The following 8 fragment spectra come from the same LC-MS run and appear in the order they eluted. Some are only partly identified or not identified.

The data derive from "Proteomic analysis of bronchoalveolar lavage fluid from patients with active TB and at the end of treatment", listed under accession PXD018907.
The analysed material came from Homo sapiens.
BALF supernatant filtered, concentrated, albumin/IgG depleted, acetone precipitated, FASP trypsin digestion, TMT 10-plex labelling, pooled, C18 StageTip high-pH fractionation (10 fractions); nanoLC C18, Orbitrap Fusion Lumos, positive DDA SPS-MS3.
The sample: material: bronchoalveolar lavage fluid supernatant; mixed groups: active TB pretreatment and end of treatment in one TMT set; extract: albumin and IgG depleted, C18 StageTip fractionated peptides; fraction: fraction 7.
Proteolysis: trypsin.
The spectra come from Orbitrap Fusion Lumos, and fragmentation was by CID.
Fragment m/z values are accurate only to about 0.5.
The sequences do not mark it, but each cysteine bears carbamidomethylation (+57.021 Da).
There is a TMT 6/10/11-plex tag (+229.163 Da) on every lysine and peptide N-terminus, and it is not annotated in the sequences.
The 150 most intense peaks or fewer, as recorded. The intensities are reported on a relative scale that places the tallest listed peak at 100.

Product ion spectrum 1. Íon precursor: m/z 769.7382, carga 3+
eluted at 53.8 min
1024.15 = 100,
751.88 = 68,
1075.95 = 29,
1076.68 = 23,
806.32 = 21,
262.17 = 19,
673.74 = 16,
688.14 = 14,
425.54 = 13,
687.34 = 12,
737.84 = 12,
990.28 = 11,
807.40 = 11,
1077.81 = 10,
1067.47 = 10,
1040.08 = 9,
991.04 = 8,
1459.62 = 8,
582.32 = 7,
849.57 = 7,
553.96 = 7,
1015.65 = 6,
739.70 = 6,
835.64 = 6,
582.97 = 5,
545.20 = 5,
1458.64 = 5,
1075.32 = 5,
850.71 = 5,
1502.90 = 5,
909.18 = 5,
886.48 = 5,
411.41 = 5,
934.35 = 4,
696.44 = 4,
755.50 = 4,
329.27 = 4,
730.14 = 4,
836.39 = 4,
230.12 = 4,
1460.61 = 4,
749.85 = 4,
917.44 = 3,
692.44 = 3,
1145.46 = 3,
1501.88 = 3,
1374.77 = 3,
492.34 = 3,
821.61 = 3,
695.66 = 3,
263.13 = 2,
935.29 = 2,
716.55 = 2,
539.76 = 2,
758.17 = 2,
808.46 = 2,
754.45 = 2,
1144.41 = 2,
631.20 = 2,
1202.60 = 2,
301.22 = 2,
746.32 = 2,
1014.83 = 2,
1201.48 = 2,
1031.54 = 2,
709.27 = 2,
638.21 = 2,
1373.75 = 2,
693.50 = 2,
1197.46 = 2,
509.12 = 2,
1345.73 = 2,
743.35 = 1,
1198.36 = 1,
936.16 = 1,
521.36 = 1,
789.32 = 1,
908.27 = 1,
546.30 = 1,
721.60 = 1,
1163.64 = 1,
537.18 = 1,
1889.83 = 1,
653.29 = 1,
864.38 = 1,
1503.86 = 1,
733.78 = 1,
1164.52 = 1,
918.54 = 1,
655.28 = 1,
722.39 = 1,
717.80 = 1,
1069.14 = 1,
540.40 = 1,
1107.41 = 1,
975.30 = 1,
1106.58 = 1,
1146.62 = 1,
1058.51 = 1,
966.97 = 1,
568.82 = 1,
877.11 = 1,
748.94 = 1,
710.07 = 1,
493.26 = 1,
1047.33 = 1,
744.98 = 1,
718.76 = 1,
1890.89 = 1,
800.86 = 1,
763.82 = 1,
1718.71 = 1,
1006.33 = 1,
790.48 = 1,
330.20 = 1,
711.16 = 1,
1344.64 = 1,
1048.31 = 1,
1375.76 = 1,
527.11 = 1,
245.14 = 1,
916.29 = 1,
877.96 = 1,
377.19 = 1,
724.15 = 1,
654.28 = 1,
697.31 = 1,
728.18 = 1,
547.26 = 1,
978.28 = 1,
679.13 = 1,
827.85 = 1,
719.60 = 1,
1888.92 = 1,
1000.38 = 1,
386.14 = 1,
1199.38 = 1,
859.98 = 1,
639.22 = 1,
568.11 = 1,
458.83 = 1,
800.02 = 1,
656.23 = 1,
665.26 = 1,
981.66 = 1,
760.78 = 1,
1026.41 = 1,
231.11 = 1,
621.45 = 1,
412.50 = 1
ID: VYKPCGPIQPATCN[Deamidated]SR
ID confidence: 98%
Mass error: +0.5 ppm
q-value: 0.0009
Observed mass: 2306.193 Da
Ion assignments:
262.17 → y2
329.27 → b1
425.54 → b3++
492.34 → b2
493.26 → b2 isotope
553.96 → b5++
582.32 → b6++
687.34 → b8++
730.14 → y13++
751.88 → b9++
806.32 → y7
807.40 → y7 isotope
821.61 → a3
835.64 → b11++
849.57 → b3
850.71 → b3 isotope
917.44 → y8-NH3
918.54 → y8-NH3 isotope
934.35 → y8
935.29 → y8 isotope
990.28 → y15++
1067.47 → b15++
1144.41 → y10
1458.64 → y13
1501.88 → b9

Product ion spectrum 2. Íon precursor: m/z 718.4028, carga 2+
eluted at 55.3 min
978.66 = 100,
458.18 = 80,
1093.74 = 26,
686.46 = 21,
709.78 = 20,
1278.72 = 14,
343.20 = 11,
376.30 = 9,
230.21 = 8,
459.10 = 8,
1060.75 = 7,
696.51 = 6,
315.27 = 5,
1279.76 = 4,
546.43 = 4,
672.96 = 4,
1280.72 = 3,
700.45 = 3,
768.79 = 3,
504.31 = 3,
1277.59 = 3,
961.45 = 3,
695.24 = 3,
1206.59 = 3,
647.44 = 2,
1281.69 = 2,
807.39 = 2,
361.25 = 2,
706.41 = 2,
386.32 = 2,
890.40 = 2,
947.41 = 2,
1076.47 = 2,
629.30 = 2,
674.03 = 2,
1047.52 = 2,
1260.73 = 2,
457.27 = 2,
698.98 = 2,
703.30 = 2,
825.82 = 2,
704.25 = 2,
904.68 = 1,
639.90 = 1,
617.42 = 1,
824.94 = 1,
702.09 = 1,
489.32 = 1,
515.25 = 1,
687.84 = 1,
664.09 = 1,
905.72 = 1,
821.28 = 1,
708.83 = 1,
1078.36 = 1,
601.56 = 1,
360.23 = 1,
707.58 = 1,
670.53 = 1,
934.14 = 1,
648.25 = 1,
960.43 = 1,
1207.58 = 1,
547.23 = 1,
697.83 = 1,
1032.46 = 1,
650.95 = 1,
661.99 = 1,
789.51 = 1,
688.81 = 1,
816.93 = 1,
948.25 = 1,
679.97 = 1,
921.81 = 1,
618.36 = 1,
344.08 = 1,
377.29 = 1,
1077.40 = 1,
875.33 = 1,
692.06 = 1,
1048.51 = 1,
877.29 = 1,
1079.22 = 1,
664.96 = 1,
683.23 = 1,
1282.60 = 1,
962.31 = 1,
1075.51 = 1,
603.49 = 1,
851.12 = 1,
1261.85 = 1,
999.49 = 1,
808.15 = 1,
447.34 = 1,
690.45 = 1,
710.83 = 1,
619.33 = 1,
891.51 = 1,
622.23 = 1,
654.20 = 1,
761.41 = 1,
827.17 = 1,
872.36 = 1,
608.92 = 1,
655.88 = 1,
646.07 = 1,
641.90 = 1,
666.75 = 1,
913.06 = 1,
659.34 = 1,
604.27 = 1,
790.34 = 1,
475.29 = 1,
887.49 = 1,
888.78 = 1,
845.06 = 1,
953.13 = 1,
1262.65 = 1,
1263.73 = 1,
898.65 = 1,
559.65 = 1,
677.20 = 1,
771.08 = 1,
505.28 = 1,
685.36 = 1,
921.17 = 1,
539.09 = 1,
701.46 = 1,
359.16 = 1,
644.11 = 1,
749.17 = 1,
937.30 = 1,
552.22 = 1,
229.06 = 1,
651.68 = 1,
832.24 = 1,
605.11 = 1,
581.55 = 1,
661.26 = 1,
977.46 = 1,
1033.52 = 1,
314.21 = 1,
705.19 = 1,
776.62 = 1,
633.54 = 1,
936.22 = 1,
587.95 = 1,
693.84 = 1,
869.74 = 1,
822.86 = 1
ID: IN[Deamidated]GNCTGIK
ID confidence: 99%
Mass error: +0.3 ppm
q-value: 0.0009
Observed mass: 1434.791 Da
Ion assignments:
315.27 → a1
343.20 → b1
376.30 → y1
377.29 → y1 isotope
458.18 → b2
459.10 → b2 isotope
546.43 → y3
647.44 → y4
648.25 → y4 isotope
709.78 → precursor-H2O++
807.39 → y5
961.45 → y7-NH3
962.31 → y7-NH3 isotope
978.66 → y7
1060.75 → b8
1093.74 → y8

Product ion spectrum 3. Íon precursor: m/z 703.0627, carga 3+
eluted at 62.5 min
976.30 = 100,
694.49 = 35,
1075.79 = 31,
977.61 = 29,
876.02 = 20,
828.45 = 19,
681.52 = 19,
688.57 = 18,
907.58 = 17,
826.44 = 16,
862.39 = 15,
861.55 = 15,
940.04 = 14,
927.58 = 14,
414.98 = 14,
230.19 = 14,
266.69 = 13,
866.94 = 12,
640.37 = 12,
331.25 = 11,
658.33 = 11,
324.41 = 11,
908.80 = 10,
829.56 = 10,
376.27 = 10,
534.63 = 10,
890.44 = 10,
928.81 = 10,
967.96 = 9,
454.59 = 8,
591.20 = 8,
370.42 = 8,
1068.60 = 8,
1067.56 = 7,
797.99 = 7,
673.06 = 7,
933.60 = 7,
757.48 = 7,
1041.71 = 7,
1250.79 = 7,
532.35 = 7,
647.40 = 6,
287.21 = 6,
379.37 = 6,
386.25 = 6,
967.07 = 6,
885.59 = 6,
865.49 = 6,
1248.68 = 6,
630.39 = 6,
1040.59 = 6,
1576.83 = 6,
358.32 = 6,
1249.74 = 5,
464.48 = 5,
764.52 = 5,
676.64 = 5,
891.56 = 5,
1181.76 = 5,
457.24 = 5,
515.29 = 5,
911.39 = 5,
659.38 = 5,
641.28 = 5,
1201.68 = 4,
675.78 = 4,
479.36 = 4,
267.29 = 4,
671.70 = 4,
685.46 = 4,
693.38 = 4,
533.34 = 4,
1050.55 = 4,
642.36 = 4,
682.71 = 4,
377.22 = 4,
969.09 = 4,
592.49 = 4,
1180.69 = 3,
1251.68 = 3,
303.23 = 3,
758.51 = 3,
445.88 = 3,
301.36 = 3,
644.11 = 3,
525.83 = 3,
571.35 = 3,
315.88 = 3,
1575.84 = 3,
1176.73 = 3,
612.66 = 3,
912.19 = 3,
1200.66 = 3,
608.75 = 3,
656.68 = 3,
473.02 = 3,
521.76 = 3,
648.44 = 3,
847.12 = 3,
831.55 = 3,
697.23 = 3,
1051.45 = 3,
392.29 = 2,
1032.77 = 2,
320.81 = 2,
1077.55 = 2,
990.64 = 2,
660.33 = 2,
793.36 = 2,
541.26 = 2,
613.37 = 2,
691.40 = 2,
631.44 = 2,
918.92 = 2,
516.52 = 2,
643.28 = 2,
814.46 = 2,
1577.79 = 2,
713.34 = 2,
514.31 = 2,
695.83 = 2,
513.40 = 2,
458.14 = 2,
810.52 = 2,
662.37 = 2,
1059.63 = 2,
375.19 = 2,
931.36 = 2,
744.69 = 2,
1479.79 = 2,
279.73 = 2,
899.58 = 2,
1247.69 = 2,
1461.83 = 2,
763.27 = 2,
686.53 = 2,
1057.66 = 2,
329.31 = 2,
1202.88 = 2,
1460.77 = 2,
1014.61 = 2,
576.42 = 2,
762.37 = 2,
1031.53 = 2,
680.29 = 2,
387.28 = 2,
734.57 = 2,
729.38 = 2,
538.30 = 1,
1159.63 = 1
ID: GVAGGSVAVLCPYN[Deamidated]RK
ID confidence: 99%
Mass error: +0.1 ppm
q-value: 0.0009
Observed mass: 2106.166 Da
Ion assignments:
266.69 → y2++
287.21 → b1
324.41 → y3++
376.27 → y1
386.25 → b2
387.28 → b2 isotope
414.98 → b8++
457.24 → b3
458.14 → b3 isotope
532.35 → y2
571.35 → b5
647.40 → y3
648.44 → y3 isotope
658.33 → b6
659.38 → b6 isotope
757.48 → b7
758.51 → b7 isotope
826.44 → y13++
828.45 → b8
829.56 → b8 isotope
861.55 → y14++
866.94 → b15++
890.44 → y5-NH3
891.56 → y5-NH3 isotope
907.58 → y5
927.58 → b9
1040.59 → b10
1050.55 → y6-NH3
1051.45 → y6-NH3 isotope
1067.56 → y6
1180.69 → y7
1200.66 → b11
1460.77 → b13
1461.83 → b13 isotope
1575.84 → b14

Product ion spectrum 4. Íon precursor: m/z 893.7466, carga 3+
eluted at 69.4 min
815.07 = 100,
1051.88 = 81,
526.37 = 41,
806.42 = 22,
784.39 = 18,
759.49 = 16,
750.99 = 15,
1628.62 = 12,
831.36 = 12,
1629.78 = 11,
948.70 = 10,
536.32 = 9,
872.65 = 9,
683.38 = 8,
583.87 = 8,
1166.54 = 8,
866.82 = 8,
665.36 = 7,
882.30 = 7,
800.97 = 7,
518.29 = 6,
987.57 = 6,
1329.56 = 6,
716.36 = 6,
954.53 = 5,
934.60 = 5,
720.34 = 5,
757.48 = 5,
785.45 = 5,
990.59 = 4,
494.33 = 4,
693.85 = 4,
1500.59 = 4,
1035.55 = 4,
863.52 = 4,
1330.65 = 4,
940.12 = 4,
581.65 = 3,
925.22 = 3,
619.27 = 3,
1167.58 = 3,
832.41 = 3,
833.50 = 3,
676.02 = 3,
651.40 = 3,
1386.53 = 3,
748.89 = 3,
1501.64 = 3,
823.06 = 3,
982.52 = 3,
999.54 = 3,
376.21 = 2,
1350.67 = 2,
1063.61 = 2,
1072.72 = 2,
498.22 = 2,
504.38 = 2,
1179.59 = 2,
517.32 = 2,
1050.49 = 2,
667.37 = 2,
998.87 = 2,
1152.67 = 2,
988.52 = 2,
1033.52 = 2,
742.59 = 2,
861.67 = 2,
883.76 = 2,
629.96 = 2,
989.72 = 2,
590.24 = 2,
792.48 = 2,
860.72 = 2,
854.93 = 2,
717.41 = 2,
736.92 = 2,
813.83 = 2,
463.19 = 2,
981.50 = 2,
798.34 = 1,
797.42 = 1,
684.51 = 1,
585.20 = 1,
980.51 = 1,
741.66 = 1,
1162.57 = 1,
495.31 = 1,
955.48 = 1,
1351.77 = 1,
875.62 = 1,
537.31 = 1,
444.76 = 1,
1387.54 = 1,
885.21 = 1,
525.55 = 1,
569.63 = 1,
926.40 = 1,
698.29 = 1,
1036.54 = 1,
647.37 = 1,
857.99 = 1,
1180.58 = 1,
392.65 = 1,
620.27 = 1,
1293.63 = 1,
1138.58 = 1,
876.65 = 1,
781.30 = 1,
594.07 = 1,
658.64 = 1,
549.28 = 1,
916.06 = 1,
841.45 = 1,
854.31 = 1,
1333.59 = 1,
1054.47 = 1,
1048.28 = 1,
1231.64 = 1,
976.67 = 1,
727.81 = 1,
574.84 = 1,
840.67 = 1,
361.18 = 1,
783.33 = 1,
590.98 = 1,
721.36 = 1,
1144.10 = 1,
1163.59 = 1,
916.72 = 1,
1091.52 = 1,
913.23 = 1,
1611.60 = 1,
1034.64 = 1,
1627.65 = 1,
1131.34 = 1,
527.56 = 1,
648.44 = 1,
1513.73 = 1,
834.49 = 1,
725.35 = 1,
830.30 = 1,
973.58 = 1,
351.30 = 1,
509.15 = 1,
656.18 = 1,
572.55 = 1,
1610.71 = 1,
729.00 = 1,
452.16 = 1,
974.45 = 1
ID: MHSMN[Deamidated]GFMYGNQPGLTM[Oxidation]CK
ID confidence: 98%
Mass error: -0.4 ppm
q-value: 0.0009
Observed mass: 2678.218 Da
Ion assignments:
376.21 → y1
498.22 → b2
526.37 → y7++
536.32 → y2
537.31 → y2 isotope
583.87 → b8++
676.02 → y10++
683.38 → y3
684.51 → y3 isotope
693.85 → b10++
716.36 → b4
717.41 → b4 isotope
750.99 → b11++
757.48 → y11++
784.39 → y4
785.45 → y4 isotope
815.07 → b12++
823.06 → y12++
831.36 → b5
832.41 → b5 isotope
863.52 → b13++
948.70 → b15++
954.53 → y6
955.48 → y6 isotope
982.52 → y15++
998.87 → b16++
1035.55 → b7
1036.54 → b7 isotope
1072.72 → b17++
1152.67 → b18++
1166.54 → b8
1167.58 → b8 isotope
1179.59 → y8
1180.58 → y8 isotope
1329.56 → b9
1330.65 → b9 isotope
1350.67 → y10
1351.77 → y10 isotope
1386.53 → b10
1387.54 → b10 isotope
1500.59 → b11
1501.64 → b11 isotope
1628.62 → b12
1629.78 → b12 isotope

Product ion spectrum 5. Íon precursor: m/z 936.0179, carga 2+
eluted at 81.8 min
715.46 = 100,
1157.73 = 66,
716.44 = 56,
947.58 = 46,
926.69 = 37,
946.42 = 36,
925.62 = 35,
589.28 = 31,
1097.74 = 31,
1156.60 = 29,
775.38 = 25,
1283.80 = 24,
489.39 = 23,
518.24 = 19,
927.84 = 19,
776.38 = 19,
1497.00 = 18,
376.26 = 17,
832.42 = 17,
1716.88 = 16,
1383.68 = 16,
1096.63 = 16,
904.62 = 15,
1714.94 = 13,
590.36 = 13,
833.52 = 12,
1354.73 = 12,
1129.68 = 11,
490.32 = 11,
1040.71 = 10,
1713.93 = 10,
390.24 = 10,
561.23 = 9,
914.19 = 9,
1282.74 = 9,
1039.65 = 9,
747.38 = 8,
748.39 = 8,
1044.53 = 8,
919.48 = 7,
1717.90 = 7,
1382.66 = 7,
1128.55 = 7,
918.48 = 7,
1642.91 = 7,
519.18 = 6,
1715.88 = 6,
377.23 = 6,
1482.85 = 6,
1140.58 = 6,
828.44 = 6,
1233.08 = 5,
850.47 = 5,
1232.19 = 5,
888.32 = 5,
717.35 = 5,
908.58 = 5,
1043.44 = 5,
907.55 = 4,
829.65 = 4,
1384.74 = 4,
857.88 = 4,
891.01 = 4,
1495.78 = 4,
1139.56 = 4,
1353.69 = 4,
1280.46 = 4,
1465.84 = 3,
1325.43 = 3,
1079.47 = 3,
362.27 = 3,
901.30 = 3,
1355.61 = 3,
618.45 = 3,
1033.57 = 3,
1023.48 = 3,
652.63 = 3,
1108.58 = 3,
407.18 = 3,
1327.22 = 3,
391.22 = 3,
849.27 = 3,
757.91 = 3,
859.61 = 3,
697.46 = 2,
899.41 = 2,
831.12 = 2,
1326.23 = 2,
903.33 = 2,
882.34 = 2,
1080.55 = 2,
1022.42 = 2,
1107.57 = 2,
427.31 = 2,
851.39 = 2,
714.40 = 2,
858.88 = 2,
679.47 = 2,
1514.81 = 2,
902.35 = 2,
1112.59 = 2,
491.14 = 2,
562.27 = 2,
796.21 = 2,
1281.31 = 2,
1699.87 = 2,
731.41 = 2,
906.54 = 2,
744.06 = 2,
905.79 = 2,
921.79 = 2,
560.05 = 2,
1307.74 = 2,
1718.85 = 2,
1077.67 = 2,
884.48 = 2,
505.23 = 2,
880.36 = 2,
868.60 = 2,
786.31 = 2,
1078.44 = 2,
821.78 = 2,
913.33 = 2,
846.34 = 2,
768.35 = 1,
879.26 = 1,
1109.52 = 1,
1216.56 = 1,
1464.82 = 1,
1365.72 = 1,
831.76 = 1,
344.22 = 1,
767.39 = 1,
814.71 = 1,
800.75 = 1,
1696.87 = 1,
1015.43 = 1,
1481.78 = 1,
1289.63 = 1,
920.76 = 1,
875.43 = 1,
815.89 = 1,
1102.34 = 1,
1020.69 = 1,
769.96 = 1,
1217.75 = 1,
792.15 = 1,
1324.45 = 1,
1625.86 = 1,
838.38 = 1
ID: CQAWGNPLPELK
ID confidence: 99%
Mass error: +1.9 ppm
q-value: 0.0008
Observed mass: 1870.021 Da
Ion assignments:
362.27 → a1
376.26 → y1
377.23 → y1 isotope
390.24 → b1
391.22 → b1 isotope
489.39 → y2
518.24 → b2
519.18 → b2 isotope
561.23 → a3
589.28 → b3
590.36 → b3 isotope
618.45 → y3
697.46 → y4-H2O
715.46 → y4
716.44 → y4 isotope
747.38 → a4
775.38 → b4
828.44 → y5
832.42 → b5
907.55 → y6-H2O
908.58 → y6-NH3
918.48 → a6
925.62 → y6
926.69 → precursor-H2O++
946.42 → b6
1039.65 → y7
1043.44 → b7
1096.63 → y8
1128.55 → a8
1139.56 → b8-NH3
1156.60 → b8
1282.74 → y9
1353.69 → y10
1382.66 → b10
1495.78 → b11

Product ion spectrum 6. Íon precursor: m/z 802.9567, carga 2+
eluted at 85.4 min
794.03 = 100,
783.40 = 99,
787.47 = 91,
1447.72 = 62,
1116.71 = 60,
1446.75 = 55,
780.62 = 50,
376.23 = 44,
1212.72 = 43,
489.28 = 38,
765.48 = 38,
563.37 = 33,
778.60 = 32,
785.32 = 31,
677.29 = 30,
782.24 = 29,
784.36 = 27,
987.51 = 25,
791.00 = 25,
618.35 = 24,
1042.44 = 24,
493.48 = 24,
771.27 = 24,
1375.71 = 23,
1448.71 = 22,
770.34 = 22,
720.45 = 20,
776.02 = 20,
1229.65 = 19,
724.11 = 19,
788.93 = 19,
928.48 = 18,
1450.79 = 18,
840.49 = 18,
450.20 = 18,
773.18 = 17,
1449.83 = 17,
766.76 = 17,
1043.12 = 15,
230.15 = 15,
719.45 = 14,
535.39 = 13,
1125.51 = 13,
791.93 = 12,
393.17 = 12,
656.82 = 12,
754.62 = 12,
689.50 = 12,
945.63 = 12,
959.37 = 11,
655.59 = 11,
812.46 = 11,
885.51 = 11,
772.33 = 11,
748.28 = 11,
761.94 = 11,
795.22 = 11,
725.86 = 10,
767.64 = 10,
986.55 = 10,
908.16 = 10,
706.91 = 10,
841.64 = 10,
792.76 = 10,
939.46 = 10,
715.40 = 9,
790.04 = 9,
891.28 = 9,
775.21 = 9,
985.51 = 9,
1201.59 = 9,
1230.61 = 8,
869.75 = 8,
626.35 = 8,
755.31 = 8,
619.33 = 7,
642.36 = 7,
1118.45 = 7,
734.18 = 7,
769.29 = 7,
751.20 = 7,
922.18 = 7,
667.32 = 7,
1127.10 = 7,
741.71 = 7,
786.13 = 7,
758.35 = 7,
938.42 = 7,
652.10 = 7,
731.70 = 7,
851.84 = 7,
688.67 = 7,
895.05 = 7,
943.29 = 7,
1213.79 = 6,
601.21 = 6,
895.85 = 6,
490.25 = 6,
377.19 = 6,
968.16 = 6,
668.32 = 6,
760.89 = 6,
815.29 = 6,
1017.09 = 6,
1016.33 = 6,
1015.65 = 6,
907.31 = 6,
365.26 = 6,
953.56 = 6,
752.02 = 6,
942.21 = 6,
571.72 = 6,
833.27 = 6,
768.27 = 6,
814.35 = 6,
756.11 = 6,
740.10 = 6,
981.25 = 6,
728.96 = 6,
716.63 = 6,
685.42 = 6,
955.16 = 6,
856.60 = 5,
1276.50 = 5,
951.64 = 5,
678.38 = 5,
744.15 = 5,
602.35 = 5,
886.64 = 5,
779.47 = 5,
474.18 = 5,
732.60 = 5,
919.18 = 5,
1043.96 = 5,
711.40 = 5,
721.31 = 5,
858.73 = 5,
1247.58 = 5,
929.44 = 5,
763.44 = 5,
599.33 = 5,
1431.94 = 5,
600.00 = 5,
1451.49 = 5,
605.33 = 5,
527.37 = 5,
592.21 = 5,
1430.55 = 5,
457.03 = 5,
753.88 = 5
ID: YGINYFEIK
ID confidence: 99%
Mass error: -1.7 ppm
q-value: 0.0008
Observed mass: 1603.899 Da
Ion assignments:
365.26 → a1
376.23 → y1
377.19 → y1 isotope
393.17 → b1
450.20 → b2
489.28 → y2
490.25 → y2 isotope
535.39 → a3
563.37 → b3
618.35 → y3
619.33 → y3 isotope
677.29 → b4
678.38 → b4 isotope
765.48 → y4
794.03 → precursor-H2O++
840.49 → b5
841.64 → b5 isotope
928.48 → y5
929.44 → y5 isotope
987.51 → b6
1042.44 → y6
1116.71 → b7
1212.72 → y8
1213.79 → y8 isotope
1229.65 → b8
1230.61 → b8 isotope

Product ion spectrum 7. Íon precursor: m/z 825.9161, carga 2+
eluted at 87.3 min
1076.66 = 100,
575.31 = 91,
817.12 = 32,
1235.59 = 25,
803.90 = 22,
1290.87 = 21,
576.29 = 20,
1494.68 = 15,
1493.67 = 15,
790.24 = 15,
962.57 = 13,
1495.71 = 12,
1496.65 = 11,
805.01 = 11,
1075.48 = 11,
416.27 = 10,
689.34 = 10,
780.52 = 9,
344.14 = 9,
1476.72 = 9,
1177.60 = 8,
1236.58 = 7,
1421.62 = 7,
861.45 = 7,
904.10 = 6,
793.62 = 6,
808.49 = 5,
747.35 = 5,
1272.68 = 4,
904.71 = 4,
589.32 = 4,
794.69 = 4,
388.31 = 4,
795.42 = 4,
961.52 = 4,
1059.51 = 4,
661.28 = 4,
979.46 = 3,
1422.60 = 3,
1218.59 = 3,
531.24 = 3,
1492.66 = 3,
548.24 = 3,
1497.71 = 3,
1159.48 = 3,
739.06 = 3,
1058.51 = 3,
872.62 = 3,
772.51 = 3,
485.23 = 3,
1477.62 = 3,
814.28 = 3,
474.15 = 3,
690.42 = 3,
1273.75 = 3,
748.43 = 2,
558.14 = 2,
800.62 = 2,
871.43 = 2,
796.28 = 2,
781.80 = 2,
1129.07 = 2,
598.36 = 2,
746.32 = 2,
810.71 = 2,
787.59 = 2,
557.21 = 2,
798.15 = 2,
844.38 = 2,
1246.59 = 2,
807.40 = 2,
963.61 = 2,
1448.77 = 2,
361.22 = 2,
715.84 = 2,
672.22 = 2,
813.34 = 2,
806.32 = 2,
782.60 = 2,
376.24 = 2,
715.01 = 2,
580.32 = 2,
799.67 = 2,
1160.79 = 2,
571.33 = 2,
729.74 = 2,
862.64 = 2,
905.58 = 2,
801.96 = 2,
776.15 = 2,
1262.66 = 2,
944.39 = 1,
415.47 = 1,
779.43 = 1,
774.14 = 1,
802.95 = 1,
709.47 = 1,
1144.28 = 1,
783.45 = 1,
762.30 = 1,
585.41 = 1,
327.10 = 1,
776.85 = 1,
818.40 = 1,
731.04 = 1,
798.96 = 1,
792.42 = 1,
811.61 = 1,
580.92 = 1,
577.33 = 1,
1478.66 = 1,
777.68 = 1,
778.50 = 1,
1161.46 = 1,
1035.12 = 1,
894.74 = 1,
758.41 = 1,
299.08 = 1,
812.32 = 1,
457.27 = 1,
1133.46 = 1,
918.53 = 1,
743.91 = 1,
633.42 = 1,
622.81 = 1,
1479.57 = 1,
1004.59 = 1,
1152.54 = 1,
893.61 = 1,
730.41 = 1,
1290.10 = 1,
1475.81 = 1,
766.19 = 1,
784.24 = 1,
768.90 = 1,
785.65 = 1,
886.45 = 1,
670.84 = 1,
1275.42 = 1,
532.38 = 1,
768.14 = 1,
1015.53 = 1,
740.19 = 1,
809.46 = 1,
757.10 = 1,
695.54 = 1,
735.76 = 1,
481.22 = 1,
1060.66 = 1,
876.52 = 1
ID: WCLTNGDTLWR
ID confidence: 99%
Mass error: -0.6 ppm
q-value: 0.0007
Observed mass: 1649.818 Da
Ion assignments:
344.14 → y2-NH3
361.22 → y2
388.31 → a1
416.27 → b1
474.15 → y3
548.24 → a2
575.31 → y4
576.29 → b2
577.33 → b2 isotope
661.28 → a3
689.34 → b3
747.35 → y6
748.43 → y6 isotope
772.51 → b4-H2O
790.24 → b4
817.12 → precursor-H2O++
844.38 → y7-NH3
861.45 → y7
862.64 → y7 isotope
961.52 → b6
962.57 → y8
963.61 → y8 isotope
1059.51 → b7-NH3
1060.66 → b7-NH3 isotope
1075.48 → y9
1076.66 → b7
1159.48 → b8-H2O
1177.60 → b8
1218.59 → y10-NH3
1235.59 → y10
1236.58 → y10 isotope
1272.68 → b9-H2O
1448.77 → a10
1476.72 → b10
1477.62 → b10 isotope

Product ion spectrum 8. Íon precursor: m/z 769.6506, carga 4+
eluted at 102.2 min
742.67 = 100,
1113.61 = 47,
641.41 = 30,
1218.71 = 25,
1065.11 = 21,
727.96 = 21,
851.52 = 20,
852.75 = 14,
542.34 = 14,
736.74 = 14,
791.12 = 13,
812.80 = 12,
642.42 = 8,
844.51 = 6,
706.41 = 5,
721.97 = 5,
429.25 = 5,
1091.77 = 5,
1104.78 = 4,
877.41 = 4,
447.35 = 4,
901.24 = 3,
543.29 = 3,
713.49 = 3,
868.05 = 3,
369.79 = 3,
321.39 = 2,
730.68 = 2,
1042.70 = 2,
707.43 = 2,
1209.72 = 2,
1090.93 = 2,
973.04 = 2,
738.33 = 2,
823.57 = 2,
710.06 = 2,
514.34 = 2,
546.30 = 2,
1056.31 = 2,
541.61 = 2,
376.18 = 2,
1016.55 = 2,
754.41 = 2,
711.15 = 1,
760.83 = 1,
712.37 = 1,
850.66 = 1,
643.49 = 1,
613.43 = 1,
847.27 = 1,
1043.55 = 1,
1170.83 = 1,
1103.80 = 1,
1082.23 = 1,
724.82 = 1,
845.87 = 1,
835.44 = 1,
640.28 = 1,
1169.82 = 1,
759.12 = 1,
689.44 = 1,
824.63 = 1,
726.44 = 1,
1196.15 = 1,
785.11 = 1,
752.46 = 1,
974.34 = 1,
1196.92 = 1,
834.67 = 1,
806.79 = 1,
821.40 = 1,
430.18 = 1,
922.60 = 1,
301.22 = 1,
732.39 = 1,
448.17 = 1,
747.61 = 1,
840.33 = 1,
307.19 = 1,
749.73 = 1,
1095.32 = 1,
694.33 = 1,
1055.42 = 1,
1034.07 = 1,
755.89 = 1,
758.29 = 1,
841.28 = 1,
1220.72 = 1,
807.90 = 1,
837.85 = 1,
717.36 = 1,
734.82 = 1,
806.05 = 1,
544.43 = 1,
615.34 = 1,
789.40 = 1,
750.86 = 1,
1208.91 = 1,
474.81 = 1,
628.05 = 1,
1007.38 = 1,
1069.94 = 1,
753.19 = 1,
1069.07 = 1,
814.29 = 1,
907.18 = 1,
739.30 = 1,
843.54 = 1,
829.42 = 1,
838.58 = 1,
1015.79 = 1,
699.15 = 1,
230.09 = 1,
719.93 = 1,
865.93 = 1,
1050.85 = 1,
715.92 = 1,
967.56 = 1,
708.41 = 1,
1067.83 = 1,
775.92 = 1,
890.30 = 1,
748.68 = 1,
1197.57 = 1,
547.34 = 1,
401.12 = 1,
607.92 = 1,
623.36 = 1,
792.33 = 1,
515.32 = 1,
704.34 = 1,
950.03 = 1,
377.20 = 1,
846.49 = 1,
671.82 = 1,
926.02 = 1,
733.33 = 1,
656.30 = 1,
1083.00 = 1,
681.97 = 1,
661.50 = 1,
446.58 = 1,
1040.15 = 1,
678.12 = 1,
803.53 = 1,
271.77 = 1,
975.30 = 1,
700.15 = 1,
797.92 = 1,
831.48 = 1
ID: AQLVPLPPSTYVEFTVSGTDCVAK with a calcium ion in place of two protons (+37.947 Da); the site is not settled
ID confidence: 40%
Observed mass: 3074.573 Da
Ion assignments:
321.39 → b4++
369.79 → b5++
429.25 → b2
430.18 → b2 isotope
447.35 → y2
448.17 → y2 isotope
542.34 → b3
543.29 → b3 isotope
641.41 → b4
642.42 → b4 isotope
706.41 → y4
707.43 → y4 isotope
791.12 → y12++
812.80 → b13++
851.52 → b6
877.41 → b14-H2O++